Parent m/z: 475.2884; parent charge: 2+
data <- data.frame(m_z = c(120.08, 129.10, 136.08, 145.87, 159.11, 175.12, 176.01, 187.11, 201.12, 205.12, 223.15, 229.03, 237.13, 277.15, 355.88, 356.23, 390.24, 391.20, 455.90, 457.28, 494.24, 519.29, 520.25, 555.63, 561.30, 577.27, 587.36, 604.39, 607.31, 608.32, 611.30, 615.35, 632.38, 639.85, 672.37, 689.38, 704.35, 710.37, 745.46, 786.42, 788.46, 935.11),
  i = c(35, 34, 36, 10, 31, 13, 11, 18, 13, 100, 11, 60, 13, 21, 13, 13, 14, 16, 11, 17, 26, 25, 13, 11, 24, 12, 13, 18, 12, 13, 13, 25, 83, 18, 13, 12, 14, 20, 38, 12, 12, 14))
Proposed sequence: KNLYIISV - 98%
Modifications: none; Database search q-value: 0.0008; Precursor neutral mass: 948.562 Da
Peaks accounted for: imm(Y) at 136.08, y2-H2O at 187.11, y2 at 205.12, b3 at 356.23, int. LYI at 390.24, int. NLY at 391.20, b4 at 519.29, b5-NH3 at 615.35, b5 at 632.38, b6 at 745.46

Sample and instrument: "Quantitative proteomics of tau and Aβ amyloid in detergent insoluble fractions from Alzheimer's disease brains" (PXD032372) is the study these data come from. The origin of the sample is Homo sapiens. Conditions of this sample: material: frontal cortex; clinical group: Alzheimer's disease. Peptides were produced with Lys-N as the protease. Precursors were fragmented using HCD; instrument: Orbitrap Eclipse.